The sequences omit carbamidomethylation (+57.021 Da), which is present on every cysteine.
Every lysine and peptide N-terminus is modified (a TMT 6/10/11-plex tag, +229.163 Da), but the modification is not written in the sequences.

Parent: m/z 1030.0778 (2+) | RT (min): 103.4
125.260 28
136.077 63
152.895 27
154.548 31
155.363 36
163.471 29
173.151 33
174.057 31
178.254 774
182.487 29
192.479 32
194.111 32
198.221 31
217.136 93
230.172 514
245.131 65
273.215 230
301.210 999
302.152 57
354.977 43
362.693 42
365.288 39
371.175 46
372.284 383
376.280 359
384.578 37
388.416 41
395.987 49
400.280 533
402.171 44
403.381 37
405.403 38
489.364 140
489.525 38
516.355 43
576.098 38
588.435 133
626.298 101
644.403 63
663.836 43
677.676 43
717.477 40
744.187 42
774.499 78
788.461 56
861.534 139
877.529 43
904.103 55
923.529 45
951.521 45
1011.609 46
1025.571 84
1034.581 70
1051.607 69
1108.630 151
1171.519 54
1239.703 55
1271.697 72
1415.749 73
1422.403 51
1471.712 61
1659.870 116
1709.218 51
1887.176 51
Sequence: AVPFGSYGW[Trp->Kynurenin]SGEVIK, probability 0.90
PTMs: oxidation to kynurenine on W9 | Monoisotopic mass: 2058.1192 Da | Precursor mass error: +10.6 ppm | From protein: Beta-lactamase domain protein (Dhaf_1187, B8G130) | Residues: 338-352 | Observed mass: 2058.141 Da | Order taken from the database: P3-F4, G5-S6
Fragment matches:
- y_1, 376.280
- y_2, 489.364
- y_3, 588.435
- y_4, 717.477
- y_5, 774.499
- y_6, 861.534
- y_7, 1051.607
- y_8, 1108.630
- y_9, 1271.697
- y_11, 1415.749
- y_13, 1659.870
- b_1, 301.210
- b_2, 400.280
- b_4, 644.403
- b_6, 788.461
- b_7, 951.521
- b_12, 1471.712
- y_7-NH3, 1034.581
- a_1, 273.215
- a_2, 372.284
- a_7, 923.529
- int(PF-CO), 217.136
- int(PF), 245.131
- int(PFG), 302.152
- immonium Y, 136.077
- intact tag, 230.172

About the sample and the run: Sample source (organism): Desulfitobacterium hafniense DCB-2. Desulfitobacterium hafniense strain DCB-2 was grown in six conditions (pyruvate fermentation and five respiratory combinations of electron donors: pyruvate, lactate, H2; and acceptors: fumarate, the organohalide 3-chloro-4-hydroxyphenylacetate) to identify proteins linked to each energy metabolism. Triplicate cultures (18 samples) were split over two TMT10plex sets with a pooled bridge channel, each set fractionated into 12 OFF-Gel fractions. Peptides were produced with trypsin as the protease. Spectra from Orbitrap Fusion Lumos, fragmentation method HCD.